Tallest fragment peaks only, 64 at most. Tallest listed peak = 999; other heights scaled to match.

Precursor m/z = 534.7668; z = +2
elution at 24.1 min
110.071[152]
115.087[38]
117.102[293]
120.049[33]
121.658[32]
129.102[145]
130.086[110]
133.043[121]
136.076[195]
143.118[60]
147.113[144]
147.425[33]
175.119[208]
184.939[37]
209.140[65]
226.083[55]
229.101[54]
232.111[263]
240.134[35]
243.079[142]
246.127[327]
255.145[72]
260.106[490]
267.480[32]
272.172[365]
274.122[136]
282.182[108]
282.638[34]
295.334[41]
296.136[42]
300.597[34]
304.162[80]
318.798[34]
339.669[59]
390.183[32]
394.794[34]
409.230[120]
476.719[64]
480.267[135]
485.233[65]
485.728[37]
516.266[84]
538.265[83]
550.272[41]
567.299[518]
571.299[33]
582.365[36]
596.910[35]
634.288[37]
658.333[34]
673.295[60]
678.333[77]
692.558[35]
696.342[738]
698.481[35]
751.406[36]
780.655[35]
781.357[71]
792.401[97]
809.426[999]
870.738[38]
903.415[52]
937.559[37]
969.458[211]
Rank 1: VC[Carbamidomethyl]LESAHPR (99%)
PTMs: carbamidomethylation on C2
Calculated monoisotopic mass: 1067.5182 Da
Error: +0.8 ppm
Share of listed intensity explained: 67%
Taxon: Homo sapiens
Matched peaks:
imm. H	110.071
imm. C(cam)	133.043
y1+	175.119
a2+	232.111
int C[Carbamidomethyl]L-CO	246.127
y2-NH3+	255.145
b2+	260.106
y2+	272.172
int C[Carbamidomethyl]L	274.122
int SAH	296.136
y6-H2O++	339.669
b7-H2O++	390.183
y3+	409.230
y8-NH3++	476.719
y4+	480.267
y8++	485.233
y5-NH3+	550.272
y5+	567.299
y6-H2O+	678.333
y6+	696.342
y7-NH3+	792.401
y7+	809.426
y8+	969.458

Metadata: The sample originates from Homo sapiens. Conditions of this sample: clinical group: histologically normal; time: adult; material: colon; extract: basic reversed-phase peptide fractionation; method: basic reversed-phase fractionation, LTQ Orbitrap Elite; fraction: 09. MS2 fragmentation method: HCD.